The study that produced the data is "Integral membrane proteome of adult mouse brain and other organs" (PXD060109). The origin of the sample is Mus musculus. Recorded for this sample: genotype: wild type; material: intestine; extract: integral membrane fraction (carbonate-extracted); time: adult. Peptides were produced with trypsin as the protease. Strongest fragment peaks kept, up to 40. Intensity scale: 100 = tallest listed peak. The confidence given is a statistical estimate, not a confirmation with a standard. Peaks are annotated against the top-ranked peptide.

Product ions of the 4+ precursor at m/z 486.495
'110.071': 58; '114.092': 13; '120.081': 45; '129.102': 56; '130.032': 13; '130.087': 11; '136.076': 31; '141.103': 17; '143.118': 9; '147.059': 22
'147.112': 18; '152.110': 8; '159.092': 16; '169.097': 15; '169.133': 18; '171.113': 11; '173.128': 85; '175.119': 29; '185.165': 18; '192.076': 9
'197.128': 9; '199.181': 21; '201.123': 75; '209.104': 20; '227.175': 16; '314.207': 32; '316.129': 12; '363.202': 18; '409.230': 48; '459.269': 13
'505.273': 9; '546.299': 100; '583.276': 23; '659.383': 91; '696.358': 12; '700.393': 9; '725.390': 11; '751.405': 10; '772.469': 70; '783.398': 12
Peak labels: y1 +R (175.119), y3 +PH (409.230), y4 +C[Propionamide] (583.276), y5 +L (696.358), y6 +S (783.398), b2 +AP (169.097), a2 (141.103), imm. H (110.071), imm. F (120.081), imm. Y (136.076)
Candidates, best first:
* APVIFSHSSAYSLC[Propionamide]PHR 40%
Measured neutral mass: 1941.951 Da